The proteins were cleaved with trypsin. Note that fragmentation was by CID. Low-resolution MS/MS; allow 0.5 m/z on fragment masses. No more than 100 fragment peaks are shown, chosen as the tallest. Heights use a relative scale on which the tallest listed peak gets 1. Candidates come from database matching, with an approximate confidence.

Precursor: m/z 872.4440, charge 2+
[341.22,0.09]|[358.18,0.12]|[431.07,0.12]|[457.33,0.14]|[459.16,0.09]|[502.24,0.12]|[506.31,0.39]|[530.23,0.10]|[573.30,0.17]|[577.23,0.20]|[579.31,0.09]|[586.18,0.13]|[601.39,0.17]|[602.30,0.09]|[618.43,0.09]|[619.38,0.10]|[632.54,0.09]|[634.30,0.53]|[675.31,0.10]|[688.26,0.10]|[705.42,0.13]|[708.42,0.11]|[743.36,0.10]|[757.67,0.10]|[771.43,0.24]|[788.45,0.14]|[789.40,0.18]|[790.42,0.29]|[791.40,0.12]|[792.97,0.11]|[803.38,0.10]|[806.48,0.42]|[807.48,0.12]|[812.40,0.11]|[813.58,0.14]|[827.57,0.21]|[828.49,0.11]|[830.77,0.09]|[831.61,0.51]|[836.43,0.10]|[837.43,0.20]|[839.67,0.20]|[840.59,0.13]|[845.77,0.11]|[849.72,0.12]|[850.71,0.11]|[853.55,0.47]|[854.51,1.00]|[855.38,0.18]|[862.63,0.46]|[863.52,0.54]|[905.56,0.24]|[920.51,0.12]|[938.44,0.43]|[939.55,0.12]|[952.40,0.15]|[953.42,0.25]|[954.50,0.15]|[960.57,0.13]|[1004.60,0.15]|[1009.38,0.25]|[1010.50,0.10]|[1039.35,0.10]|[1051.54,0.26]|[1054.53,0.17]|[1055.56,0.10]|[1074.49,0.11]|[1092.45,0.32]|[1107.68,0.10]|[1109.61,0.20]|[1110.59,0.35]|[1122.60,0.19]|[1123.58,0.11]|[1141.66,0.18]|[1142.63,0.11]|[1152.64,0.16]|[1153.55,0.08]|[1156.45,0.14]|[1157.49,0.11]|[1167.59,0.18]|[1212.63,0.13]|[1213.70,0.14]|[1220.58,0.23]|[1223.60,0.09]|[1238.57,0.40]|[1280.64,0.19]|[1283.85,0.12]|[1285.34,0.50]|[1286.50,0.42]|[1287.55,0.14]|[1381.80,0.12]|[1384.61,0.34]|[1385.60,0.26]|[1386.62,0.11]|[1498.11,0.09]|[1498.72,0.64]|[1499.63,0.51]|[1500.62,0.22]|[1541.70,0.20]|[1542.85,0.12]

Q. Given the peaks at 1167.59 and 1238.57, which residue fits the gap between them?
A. They sit 70.98 apart, and that matches alanine (A) (residue mass 71.04).

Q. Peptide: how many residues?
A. 17 residues long.

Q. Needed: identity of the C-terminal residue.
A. Lysine, K.

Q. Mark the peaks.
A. [(506.31, "y4"), (577.23, "y5"), (634.30, "y6"), (705.42, "y7"), (806.48, "y8"), (905.56, "y9"), (1004.60, "y10"), (1541.70, "y15"), (771.43, "y15++"), (938.44, "b9"), (1110.59, "b11"), (1167.59, "b12"), (1238.57, "b13"), (788.45, "y8-H2O"), (789.40, "y8-NH3"), (920.51, "b9-H2O"), (1092.45, "b11-H2O"), (1220.58, "y12 or b13-H2O"), (863.52, "precursor-H2O++"), (807.48, "y8 13C"), (939.55, "b9 13C"), (1542.85, "y15 13C")]

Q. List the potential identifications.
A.
- TTFSSSEVVTAGAPVYK (0.99)

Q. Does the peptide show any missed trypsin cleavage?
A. Missed cleavages: none.

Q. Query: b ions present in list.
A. b9, b11, b12 and b13.

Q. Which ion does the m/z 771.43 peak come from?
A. The m/z 771.43 peak is y15++, meaning the last 15 residues (FSSSEVVTAGAPVYK), charge 2+.

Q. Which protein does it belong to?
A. RND related barrel-sandwich hybrid domain-containing protein (SAMN02745229_01088, A0A1M5WPN9, Butyrivibrio fibrisolvens), residues 221 to 237.